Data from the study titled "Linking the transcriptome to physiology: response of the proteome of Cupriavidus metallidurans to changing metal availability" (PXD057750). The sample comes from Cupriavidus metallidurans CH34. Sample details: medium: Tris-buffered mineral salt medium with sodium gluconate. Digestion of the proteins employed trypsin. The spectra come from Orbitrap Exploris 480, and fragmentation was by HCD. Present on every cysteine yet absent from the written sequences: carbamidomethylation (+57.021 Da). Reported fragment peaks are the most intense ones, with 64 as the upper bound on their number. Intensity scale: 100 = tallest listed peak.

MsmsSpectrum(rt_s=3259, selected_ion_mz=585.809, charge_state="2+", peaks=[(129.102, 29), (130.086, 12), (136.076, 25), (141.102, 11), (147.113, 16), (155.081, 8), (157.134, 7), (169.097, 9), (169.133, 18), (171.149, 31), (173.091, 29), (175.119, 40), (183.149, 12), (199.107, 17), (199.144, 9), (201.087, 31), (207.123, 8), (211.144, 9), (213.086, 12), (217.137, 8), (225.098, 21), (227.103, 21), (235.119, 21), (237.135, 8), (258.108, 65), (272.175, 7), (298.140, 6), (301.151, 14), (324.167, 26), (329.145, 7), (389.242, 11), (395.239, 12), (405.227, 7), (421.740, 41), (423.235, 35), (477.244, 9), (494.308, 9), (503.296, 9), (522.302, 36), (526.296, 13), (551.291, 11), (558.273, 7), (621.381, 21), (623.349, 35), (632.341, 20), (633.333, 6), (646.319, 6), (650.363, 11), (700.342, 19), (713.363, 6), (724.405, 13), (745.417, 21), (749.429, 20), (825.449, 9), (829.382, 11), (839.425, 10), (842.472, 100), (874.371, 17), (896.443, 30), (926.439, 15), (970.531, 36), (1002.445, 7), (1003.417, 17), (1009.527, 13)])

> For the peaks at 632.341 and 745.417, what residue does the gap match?
Subtraction gives 113.076, which matches the residue mass of leucine or isoleucine (L/I) (113.084).

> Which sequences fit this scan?
AEGAPLEEAKR - 0.99

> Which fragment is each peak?
ion	m/z
y7	842.47
b3	258.11
y7^2+	421.74
y1	175.12
y9	970.53
b2	201.09
a2	173.09
y6	745.42
y5	632.34
a4	301.15
y4	503.30
y7-17	825.45
b4	329.15

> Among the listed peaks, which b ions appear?
b2, b3 and b4.

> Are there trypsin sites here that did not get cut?
The peptide has 1, after K10.

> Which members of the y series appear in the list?
y1, y4, y5, y6, y7 and y9.

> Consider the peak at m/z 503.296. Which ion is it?
m/z 503.296 is assigned as y4, that is, the last 4 residues (EAKR), charge 1+.